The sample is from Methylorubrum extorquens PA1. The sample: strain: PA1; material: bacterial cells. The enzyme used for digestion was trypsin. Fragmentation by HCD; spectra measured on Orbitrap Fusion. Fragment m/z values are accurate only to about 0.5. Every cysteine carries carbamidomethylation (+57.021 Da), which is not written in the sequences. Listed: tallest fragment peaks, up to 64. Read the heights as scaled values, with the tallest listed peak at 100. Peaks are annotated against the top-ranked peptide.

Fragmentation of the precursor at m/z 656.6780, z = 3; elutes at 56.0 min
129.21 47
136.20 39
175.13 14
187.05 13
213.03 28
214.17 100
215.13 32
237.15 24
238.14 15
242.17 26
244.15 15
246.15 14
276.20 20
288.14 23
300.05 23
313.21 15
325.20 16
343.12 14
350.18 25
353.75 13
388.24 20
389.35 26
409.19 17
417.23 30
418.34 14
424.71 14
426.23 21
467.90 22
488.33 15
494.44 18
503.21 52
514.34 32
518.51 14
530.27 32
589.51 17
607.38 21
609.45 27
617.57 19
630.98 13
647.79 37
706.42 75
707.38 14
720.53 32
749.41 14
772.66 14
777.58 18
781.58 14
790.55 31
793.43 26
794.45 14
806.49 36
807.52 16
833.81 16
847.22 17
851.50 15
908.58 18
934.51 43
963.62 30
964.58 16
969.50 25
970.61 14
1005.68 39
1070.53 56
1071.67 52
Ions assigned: imm. Y (136.20), y1 (175.13), b2 (213.03), y2 (246.15), b3 (350.18), y6(2+) (353.75), b8(2+) (389.35), y3 (409.19), b9(2+) (424.71), y9(2+) (503.21), b6 (607.38), y5 (609.45), y6 (706.42), y6+i (707.38), b7 (720.53), b8 (777.58), y7 (793.43), y7+i (794.45), y8 (908.58), b10 (963.62), b10+i (964.58), y9 (1005.68)
Proposed sequence: LVHVSALGADPDSPSLYAR
Match confidence: 99%
Calculated mass: 1967.0112 Da; Precursor error: +0.5 ppm; Bonds covered: 14 of 18; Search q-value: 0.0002; Neutral mass: 1967.012 Da